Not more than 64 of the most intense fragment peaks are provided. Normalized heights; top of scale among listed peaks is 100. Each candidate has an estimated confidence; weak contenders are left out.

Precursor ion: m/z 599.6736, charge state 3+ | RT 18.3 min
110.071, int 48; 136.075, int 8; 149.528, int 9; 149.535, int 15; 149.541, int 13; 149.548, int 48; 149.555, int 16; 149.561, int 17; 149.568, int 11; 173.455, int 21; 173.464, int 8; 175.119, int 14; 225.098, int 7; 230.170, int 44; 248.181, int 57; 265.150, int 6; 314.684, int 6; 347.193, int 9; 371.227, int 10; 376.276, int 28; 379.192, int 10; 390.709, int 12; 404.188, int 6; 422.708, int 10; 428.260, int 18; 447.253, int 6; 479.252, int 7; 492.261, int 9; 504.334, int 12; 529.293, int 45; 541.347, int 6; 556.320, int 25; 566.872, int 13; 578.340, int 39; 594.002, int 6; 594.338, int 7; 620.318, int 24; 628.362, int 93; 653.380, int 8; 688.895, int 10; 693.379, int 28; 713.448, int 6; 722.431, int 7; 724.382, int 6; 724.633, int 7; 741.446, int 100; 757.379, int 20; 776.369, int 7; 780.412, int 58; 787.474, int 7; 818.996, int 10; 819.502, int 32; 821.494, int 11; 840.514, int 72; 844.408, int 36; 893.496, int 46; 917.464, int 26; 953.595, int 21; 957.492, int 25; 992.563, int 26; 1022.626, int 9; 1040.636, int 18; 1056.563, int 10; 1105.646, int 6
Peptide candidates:
* [TMT6plex]-QGNVLVISHQAVM[Oxidation]R | very strong
Modifications: a TMT 6/10/11-plex tag on the N-terminus and oxidation on M13
Calculated mass: 1795.9930 Da
Error: +3.3 ppm
Explained intensity: 69%
Bonds covered: 10 of 13
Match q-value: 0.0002
Protein match: 6-phosphofructo-2-kinase/fructose-2,6-bisphosphatase 2 (PFKFB2, O60825)
Species: Homo sapiens
Stretches of unproven order: Q1-N3, V12-M13
Labelled peaks: 741.446 [b5], 628.362 [b4], 840.514 [b6], 780.412 [y7-CH4SO], 110.071 [Imm-H], 893.496 [y8-CH4SO], 529.293 [b3], 230.170 [whole tag], 578.340 [precursor-CH4SO^3], 844.408 [y7], 693.379 [y6-CH4SO], 992.563 [y9-CH4SO], 556.320 [y5-CH4SO], 957.492 [y8], 620.318 [y5], 953.595 [b7], 757.379 [y6], 428.260 [y4-CH4SO], 1040.636 [b8], 175.119 [y1], 390.709 [y7-CH4SO^2], 379.192 [y6^2], 1056.563 [y9], 688.895 [b11^2], 422.708 [y7^2], 347.193 [y6-CH4SO^2], 1022.626 [b8-H2O], 492.261 [y4], 653.380 [b10^2], 594.338 [precursor-NH3^3+i], 225.098 [SH internal], 479.252 [y8^2], 713.448 [a5], 447.253 [y8-CH4SO^2], 594.002 [precursor-NH3^3], 1105.646 [y10-CH4SO]

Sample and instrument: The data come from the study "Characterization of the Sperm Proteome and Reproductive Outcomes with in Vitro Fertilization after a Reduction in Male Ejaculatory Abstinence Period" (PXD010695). This one is from Homo sapiens. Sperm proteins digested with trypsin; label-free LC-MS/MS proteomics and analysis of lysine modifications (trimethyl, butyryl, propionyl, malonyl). Recorded for this sample: material: sperm from semen; clinical group: normal. The peptides result from digestion with trypsin. Acquisition: HCD on Orbitrap Fusion.